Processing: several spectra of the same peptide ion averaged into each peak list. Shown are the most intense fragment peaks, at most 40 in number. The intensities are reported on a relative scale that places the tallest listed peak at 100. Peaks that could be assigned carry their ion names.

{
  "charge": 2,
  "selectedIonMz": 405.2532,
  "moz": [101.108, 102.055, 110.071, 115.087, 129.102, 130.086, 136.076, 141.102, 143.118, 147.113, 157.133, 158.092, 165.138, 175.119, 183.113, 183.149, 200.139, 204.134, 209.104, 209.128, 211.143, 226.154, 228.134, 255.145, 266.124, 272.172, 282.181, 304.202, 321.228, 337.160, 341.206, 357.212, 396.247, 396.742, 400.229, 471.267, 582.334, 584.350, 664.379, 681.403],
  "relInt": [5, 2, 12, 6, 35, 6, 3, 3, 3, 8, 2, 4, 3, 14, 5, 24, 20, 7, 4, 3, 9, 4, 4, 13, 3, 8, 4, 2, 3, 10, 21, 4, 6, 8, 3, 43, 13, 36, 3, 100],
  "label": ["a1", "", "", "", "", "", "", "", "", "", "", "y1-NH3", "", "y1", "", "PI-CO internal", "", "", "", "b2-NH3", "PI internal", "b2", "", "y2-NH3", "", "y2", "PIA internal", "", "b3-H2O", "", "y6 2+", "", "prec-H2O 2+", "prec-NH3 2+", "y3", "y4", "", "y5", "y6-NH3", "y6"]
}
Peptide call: KPIAQPR, probability 99%
Monoisotopic mass: 808.4919 Da
Explained intensity: 66%
Taxon: Escherichia coli
Order taken from the database: none

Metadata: The sample was prepared from Escherichia coli. The fragments were produced by HCD.